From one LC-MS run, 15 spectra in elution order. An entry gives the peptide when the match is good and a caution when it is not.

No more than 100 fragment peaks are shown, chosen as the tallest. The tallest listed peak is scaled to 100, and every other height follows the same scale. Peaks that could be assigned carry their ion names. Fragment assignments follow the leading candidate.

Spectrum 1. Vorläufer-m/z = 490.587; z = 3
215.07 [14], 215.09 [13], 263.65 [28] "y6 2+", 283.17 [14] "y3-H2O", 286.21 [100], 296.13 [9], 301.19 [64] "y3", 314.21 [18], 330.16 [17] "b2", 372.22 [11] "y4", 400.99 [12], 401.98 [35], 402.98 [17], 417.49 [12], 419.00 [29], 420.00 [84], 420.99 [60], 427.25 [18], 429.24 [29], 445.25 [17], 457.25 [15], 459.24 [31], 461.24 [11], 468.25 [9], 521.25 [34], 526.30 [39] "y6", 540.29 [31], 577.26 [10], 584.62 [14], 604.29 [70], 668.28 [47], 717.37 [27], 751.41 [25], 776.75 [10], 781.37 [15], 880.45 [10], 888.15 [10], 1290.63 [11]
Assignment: K[+72.0211]EVKEEEPGAPGK - 85%
Mods: lactylation on K1; Calculated mass: 1468.7409 Da; Backbone bonds with an ion: 4 of 12; Observed mass: 1468.739 Da

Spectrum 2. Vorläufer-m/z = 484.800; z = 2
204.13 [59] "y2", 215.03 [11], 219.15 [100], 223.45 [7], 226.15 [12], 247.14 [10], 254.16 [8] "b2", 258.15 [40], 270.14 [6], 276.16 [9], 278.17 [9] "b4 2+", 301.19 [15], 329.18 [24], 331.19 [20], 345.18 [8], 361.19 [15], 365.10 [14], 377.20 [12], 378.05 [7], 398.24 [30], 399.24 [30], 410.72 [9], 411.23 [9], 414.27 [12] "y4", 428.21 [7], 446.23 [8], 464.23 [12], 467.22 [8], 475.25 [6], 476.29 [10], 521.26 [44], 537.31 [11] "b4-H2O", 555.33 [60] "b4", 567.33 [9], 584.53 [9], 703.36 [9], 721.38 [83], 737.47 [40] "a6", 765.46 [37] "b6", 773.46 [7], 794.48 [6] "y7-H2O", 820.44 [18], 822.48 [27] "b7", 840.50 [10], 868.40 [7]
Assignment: RPK[+72.0211]TPLGK - 75%
Observed mass: 967.585 Da

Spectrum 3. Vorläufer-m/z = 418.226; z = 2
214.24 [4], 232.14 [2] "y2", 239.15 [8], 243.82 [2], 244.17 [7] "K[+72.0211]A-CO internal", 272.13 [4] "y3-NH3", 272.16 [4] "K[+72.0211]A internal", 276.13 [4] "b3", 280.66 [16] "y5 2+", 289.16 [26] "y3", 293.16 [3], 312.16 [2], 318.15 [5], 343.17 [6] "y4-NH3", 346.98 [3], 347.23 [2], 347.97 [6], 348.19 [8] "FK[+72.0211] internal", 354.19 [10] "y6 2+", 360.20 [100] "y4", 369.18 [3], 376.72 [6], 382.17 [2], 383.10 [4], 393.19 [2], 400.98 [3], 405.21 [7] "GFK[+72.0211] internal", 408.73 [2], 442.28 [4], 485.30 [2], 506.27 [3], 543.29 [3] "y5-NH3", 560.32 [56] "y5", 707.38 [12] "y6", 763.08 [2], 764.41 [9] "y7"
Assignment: AGFK[+72.0211]AGGR - 90%
Mods: lactylation on K4; Calculated mass: 834.4348 Da; Backbone bonds with an ion: 6 of 7; Observed mass: 834.437 Da

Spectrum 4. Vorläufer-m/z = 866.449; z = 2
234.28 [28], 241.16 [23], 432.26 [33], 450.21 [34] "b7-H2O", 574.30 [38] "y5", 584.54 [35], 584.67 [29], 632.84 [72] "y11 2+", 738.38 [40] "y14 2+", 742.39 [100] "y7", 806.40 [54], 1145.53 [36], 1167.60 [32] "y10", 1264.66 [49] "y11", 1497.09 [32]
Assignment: AGAGPGGPPQK[+72.0211]PAPSSQR - 40%
Observed mass: 1730.883 Da

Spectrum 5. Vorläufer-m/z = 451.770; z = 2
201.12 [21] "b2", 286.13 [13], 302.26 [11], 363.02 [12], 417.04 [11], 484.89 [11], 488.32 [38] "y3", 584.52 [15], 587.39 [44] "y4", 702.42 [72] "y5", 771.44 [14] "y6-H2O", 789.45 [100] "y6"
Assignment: LSDVLK[+72.0211]R - 75%
Observed mass: 901.525 Da

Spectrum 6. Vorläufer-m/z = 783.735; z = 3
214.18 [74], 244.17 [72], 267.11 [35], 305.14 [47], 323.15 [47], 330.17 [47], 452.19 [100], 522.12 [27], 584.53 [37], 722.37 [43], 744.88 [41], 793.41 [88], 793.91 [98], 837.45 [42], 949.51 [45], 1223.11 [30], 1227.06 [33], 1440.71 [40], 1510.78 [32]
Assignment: unassigned
Observed mass: 2348.183 Da

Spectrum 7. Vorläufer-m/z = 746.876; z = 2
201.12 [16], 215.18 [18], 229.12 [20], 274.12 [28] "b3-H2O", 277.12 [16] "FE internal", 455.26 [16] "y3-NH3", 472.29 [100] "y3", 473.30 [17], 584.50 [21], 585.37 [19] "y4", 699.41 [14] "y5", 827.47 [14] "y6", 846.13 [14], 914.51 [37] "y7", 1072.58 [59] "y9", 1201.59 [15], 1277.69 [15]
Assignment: GSFEGTSQNLPK[+72.0211]R - 90%
Mods: lactylation on K12; Calculated mass: 1491.7318 Da; Backbone bonds with an ion: 6 of 12; Observed mass: 1491.737 Da

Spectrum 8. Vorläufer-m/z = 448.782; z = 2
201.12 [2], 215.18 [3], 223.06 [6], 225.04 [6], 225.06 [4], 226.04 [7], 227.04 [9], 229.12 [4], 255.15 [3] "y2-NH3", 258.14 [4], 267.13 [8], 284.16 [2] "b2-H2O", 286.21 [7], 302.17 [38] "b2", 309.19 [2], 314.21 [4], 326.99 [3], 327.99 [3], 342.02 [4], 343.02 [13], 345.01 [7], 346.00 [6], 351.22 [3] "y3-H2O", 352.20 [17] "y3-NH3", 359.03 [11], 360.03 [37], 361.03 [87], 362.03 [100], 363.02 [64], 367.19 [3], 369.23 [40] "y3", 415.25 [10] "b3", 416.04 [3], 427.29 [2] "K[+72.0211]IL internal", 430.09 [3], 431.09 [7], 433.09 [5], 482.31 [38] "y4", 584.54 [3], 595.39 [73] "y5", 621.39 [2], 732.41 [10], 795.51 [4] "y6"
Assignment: TK[+72.0211]ILPPR - 90%
Mods: lactylation on K2; Calculated mass: 895.5491 Da; Backbone bonds with an ion: 4 of 6; Observed mass: 895.549 Da

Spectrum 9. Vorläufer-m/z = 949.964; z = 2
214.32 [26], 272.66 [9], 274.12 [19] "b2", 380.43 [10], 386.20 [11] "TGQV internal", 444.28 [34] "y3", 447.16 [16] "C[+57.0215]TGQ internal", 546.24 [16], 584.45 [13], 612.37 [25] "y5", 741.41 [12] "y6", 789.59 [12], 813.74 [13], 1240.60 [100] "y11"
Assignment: IC[+57.0215]TGQVPSAEDEPAPK[+72.0211]K - 40%
Observed mass: 1897.913 Da

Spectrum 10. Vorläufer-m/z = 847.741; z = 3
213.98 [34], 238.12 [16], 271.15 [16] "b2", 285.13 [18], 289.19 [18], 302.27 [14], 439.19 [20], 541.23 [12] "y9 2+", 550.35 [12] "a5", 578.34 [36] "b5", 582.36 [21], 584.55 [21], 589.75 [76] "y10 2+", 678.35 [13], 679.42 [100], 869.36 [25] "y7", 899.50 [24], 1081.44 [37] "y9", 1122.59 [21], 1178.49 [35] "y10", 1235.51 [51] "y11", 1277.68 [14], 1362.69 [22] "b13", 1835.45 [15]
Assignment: NRPPLPAGTNSK[+72.0211]GPPDFSSDEER with an M+1 precursor - 40%
Observed mass: 2540.201 Da (M+1 peak)

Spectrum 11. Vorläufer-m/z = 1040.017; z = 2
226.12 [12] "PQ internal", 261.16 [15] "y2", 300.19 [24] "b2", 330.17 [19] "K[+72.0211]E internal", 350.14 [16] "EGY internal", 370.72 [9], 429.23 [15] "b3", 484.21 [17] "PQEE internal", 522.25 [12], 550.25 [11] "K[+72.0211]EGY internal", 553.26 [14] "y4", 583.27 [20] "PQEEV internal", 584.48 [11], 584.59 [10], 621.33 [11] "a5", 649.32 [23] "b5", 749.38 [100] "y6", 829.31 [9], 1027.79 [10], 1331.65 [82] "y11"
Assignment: VK[+72.0211]EGYVPQEEVPVYENK - 40%
Observed mass: 2078.019 Da

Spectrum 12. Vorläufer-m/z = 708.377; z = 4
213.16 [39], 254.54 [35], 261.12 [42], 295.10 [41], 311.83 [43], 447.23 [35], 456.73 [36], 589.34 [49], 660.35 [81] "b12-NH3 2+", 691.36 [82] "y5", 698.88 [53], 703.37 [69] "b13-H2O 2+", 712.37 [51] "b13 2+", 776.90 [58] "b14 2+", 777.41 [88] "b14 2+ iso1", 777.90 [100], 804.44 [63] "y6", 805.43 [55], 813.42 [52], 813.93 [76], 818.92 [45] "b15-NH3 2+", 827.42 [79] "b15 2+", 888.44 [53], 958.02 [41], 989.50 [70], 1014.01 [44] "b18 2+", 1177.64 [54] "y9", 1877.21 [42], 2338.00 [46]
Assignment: RPRPPVLSVC[+57.0215]SSSETPYLLK[+72.0211]ETNK - 35%
Observed mass: 2829.479 Da

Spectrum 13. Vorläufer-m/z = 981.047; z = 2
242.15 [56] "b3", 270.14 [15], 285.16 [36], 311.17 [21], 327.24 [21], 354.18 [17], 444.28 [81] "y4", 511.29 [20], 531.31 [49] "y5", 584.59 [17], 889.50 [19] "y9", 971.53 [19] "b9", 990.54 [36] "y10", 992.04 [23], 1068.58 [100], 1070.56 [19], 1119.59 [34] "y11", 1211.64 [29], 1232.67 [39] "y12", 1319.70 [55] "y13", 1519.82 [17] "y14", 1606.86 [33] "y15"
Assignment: IAGLSK[+72.0211]SLETSSALSPSLK - 90%
Mods: lactylation on K6; Calculated mass: 1960.0728 Da; Backbone bonds with an ion: 10 of 18; Observed mass: 1960.079 Da

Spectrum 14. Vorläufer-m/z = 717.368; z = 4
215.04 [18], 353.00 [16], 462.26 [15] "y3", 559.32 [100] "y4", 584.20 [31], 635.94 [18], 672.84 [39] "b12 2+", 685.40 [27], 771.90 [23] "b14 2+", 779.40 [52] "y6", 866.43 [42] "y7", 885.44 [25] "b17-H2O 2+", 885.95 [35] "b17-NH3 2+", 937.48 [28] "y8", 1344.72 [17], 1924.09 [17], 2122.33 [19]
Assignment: KVDLFEASHLGFPTSASAAASGYPSK[+72.0211]R - 40%
Observed mass: 2865.443 Da

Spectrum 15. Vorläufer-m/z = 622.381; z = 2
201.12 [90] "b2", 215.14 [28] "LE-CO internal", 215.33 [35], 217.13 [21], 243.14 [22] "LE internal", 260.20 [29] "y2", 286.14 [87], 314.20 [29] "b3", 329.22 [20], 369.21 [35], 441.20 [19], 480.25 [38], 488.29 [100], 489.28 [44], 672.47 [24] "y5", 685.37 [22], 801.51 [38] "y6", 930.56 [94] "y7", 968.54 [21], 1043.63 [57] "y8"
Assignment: SLLEEK[+72.0211]LVLK - 90%
Mods: lactylation on K6; Calculated mass: 1242.7435 Da; Backbone bonds with an ion: 5 of 9; Observed mass: 1242.747 Da

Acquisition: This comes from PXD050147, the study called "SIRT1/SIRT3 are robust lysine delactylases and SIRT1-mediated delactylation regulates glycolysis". The sample was taken from Homo sapiens. Recorded for this sample: strain: HepG2; material: cells; health: hepatoblastoma; genotype: SIRT1 knockout; extract: lysine lactylation peptide enrichment (pan anti-Kla). Protease used: trypsin. MS instrument: Q Exactive HF | fragmentation: HCD.